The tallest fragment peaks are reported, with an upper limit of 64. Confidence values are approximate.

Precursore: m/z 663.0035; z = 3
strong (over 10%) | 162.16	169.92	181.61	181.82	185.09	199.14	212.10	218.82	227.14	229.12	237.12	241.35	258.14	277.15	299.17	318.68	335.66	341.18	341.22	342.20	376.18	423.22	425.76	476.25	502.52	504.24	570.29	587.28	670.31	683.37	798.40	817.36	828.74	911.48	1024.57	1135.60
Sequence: [Acetyl]-ALNYTTEQILDLFFEK (0.90)
PTMs: acetylation on the N-terminus | Formula: C93H139N19O29 | Theoretical neutral mass: 1985.9986 Da | Precursor neutral mass: 1985.989 Da
Assigned peaks: 911.48 [y7+], 798.40 [y6+], 341.18 [b3+], 683.37 [y5+], 570.29 [y4+], 423.22 [y3+], 376.18 [DLF internal], 504.24 [b4+], 1024.57 [y8+], 199.14 [a2+], 1135.60 [y9-NH3+], 227.14 [b2+], 476.25 [a4+], 817.36 [b7-H2O+], 587.28 [b5-H2O+], 342.20 [ILD internal], 229.12 [LD internal], 258.14 [y2-H2O+]

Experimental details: Protease for the digest: trypsin. How were the spectra acquired? On Orbitrap Fusion Lumos, using HCD.